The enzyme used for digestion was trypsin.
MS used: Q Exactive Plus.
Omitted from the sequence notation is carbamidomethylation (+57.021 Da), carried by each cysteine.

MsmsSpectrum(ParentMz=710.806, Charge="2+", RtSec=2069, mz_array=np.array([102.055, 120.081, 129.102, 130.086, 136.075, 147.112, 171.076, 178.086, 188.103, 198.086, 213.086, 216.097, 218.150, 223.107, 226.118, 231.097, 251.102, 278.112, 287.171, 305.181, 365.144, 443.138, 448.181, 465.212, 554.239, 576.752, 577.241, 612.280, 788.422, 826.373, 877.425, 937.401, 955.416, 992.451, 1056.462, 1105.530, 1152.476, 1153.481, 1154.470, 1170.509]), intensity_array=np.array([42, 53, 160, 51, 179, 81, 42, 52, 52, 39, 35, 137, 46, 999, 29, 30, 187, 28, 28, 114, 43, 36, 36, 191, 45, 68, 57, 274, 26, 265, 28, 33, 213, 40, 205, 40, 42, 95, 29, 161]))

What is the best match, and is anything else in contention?
SYNTEDVFCSAK
Confidence in the match: confident

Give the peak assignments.
immonium E: 102.055
immonium F: 120.081
y1-H2O: 129.102
y1-NH3: 130.086
immonium Y: 136.075
y1: 147.112
NT-CO internal: 188.103
NT-H2O internal: 198.086
TE-H2O internal: 213.086
NT internal: 216.097
y2: 218.150
a2: 223.107
TE internal: 231.097
b2: 251.102
YN internal: 278.112
y3-H2O: 287.171
y3: 305.181
b3: 365.144
b4-H2O: 448.181
y4: 465.212
y10-H2O(2+): 576.752
y10-NH3(2+): 577.241
y5: 612.280
y7: 826.373
y8-H2O: 937.401
y8: 955.416
y9: 1056.462
y10-NH3: 1153.481
y10: 1170.509

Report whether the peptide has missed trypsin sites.
The peptide contains none.

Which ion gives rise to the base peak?
The signal at m/z 223.107 is annotated a2: the first 2 residues (SY), charge 1+, minus CO.

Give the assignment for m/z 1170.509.
m/z 1170.509 is identified as y10, representing the last 10 residues (NTEDVFCSAK), charge 1+.